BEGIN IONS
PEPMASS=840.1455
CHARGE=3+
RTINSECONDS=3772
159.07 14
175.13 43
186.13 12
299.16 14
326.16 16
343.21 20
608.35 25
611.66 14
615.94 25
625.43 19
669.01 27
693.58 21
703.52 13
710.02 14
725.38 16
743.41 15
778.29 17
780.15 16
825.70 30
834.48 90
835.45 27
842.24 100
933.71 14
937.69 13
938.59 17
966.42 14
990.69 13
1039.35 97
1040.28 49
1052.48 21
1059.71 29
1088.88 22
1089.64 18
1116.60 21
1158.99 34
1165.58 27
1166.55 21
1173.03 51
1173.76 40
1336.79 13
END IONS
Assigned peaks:
- y1 +R, 175.13
- y20^2, 933.71
- y21^2 +N, 990.69
- y22^2 +P, 1039.35
- y23^2 +V, 1088.88
- y24^3 +R, 778.29
- b3 +SVR, 343.21
- b13, 1052.48
- b14 +L, 1165.58
- b23^2, 1059.71
- b24^2 +L, 1116.60
- b25^2 +L, 1173.03
- y8-18, 937.69
- y12-17, 1336.79
- b3-17, 326.16
- a2, 159.07
- a6, 625.43
- y8-17 or b11, 938.59
- precursor-18^3, 834.48
- b14 M+1, 1166.55
Best match: SVRVPNGGGGGGGLPISTVREVALLR
Confidence: 0.90
Close rivals: none close
Mods: none | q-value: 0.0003 | Protein: Cyclin-dependent kinase 4 (CDK4, P11802)

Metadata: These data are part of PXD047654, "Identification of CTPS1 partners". Species: Homo sapiens. Protease for the digest: trypsin. Instrument and fragmentation method: Orbitrap Fusion, HCD. The fragment scans are low resolution (about ±0.5 m/z).